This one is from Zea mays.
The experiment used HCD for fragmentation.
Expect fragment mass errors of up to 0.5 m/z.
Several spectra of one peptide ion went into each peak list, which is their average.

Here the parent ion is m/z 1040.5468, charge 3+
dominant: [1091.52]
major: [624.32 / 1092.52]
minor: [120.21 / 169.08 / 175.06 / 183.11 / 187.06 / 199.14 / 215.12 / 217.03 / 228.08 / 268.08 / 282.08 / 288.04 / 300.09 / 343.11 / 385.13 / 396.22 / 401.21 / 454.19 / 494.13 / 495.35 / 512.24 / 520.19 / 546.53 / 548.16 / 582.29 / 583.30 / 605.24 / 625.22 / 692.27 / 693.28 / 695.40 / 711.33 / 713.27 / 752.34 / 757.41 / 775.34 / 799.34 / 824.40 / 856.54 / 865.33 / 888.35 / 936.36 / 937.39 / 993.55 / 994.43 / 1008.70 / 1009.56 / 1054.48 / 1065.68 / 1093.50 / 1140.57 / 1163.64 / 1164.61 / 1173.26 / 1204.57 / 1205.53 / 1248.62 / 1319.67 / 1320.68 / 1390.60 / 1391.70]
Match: LGGDPALGALQ(deam)FSSEATLADLPGLIEGAHLGK
Match confidence: fairly confident, 90%
Calculated mass: 3118.6186 Da | Order taken from the database: L1-G3, P5-L7, G8-A9, L10-L18, P22-L24, G27-A28, H29-K32
Peak identities: 187.06 y2-17 | 228.08 b3 | 343.11 b4 | 454.19 y4 | 582.29 y6 | 624.32 b7 | 625.22 b7 iso1 | 711.33 y7 | 752.34 b9 | 824.40 y8 | 856.54 b18-18^2 | 865.33 b18^2 or b10 | 994.43 b11 or y10 | 1054.48 b22-18^2 or y21-18^2 | 1091.52 y11 | 1092.52 y11 iso1 | 1204.57 y12 | 1205.53 y12 iso1 | 1248.62 y25^2 | 1319.67 y13 | 1390.60 y14